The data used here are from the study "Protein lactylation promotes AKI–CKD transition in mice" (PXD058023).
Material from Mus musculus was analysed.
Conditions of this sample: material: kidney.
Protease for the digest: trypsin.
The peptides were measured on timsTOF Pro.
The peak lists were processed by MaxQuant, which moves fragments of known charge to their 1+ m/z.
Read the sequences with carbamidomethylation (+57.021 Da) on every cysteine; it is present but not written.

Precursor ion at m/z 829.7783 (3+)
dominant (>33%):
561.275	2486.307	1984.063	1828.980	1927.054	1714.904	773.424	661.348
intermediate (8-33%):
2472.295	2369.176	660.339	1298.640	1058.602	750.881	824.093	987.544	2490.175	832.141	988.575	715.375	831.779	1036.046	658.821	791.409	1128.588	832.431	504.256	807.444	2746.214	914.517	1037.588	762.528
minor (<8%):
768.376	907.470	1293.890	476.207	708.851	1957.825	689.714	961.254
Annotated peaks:
y5: 504.256
y6: 561.275
y7: 660.339
y8: 773.424
y9: 987.544
y10: 1058.602
b13^2: 658.821
b14^2: 715.375
b15^2: 750.881
b16: 1714.904
b18: 1927.054
b19: 1984.063
b20^2: 1036.046
b22^2: 1128.588
y18-17^2: 907.470
b13-18: 1298.640
precursor-17^3: 824.093
Leading candidate: KVCIVGSGNWGSAIAK(+86.04)IVGSNAGR
Confidence: 0.40
Other possibilities: nothing close